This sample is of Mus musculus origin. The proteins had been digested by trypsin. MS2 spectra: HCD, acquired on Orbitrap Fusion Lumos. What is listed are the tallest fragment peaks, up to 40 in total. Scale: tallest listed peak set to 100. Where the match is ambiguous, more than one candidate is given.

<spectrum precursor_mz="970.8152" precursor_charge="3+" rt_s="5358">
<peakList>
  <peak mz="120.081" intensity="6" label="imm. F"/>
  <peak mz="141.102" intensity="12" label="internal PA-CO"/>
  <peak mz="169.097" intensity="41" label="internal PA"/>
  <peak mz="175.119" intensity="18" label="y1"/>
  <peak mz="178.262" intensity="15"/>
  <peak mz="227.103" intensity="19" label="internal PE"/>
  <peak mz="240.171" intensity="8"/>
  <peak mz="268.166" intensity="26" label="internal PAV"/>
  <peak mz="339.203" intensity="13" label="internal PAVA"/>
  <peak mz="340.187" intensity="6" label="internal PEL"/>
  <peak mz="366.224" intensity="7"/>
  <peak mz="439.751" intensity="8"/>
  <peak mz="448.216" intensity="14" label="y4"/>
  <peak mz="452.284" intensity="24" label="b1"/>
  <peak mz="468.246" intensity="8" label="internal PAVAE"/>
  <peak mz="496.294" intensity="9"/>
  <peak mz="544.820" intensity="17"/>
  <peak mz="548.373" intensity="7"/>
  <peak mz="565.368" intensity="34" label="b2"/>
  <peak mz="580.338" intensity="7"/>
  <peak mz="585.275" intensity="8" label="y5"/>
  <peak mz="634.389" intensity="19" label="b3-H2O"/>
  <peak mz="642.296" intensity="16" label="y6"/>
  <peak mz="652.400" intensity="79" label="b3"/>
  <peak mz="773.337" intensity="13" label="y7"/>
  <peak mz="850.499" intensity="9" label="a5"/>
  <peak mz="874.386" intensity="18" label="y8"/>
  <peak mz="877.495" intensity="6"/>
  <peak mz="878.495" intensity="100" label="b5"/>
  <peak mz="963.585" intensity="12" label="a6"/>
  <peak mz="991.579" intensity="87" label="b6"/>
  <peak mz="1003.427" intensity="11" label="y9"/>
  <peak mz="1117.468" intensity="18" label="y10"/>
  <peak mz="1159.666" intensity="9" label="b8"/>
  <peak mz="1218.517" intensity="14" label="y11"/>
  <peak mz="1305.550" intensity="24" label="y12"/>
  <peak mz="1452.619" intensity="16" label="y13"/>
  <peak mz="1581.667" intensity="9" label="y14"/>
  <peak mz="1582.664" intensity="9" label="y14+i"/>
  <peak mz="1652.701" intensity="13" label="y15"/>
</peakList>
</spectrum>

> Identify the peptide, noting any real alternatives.
[TMTpro]-FLSPELPAVAEFSTNETMGHSADR (prob. 0.99)

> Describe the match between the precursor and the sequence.
The computed m/z is 970.8136; the error is therefore +1.6 ppm.